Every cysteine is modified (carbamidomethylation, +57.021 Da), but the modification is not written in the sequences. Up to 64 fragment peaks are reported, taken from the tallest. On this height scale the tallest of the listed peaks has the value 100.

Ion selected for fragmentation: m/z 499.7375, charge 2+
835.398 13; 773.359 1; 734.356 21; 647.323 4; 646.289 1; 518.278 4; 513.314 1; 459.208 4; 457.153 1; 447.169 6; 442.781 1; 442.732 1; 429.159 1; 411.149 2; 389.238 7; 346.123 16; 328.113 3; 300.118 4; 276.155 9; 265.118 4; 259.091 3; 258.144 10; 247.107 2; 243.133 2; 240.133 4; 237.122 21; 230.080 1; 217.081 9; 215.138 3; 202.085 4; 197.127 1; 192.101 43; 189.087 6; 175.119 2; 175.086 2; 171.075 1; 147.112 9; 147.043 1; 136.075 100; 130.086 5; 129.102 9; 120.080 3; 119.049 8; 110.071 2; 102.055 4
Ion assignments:
102.055  imm E
129.102  y1-H2O
130.086  y1-NH3
136.075  imm Y
147.112  y1
171.075  internal TS-H2O
189.087  internal TS
215.138  internal EI-CO
217.081  internal SE
237.122  a2
243.133  internal EI
247.107  b2-H2O
258.144  y2-H2O
259.091  internal EE
265.118  b2
276.155  y2
328.113  internal SEE-H2O
346.123  internal SEE
389.238  y3
447.169  internal TSEE
459.208  internal SEEI
518.278  y4
647.323  y5
734.356  y6
835.398  y7
Top hit: YTSEEIEK [99%]
Mods: none
Formula: C43H67N9O18
Monoisotopic mass: 997.4604 Da
Error: +0.0 ppm
Intensity explained: 76%
Backbone bonds with an ion: 7 of 7
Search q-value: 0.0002
Protein match: Extracellular solute-binding protein (HMPREF9195_01129, A0AA87NQK7)
Position in protein: 494-501
Order not fixed by the main ion series: none

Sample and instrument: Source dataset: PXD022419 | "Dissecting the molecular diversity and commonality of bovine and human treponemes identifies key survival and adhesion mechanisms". Proteolysis: trypsin. The peptides were measured on Q Exactive.